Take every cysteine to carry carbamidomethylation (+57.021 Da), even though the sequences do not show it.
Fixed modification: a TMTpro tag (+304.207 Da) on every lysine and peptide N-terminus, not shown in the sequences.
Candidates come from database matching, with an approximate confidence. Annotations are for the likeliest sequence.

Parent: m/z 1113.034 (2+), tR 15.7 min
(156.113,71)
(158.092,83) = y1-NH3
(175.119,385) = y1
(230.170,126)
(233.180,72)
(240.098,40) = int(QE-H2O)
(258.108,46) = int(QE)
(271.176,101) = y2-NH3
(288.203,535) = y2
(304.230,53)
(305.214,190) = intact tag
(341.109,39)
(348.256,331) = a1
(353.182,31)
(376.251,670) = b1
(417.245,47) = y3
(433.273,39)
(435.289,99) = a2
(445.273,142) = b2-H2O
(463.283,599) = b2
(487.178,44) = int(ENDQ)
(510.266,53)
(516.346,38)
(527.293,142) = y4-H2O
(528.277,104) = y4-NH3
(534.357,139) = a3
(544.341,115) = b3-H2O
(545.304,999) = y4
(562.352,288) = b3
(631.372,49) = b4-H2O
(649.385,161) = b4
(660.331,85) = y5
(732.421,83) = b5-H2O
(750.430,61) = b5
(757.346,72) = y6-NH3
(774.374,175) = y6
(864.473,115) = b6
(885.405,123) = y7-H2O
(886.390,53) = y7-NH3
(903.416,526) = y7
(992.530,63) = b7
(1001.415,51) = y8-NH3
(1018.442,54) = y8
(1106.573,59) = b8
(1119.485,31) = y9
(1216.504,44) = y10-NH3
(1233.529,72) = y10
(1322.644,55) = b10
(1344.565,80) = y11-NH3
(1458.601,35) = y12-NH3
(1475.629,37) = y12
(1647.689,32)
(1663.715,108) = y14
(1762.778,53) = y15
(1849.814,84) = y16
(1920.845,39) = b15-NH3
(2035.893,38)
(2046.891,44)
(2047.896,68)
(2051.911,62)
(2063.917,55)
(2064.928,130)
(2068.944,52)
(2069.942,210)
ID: ASVSTNQNTDENDQELR
ID confidence: very high, 99%
Could also be: -
Molecular formula: C82[13C]7H146N26[15N]2O38; Source protein: Tankyrase 1 binding protein 1 (Tnks1bp1, D3ZF26); Protein positions: 882-898; Species: Rattus norvegicus; Observed mass: 2224.053 Da; Order not fixed by the main ion series: none

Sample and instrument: This one is from Rattus norvegicus. Recorded for this sample: material: whole brain. The proteins were cleaved with trypsin. Instrument: Orbitrap Fusion (fragmentation by HCD).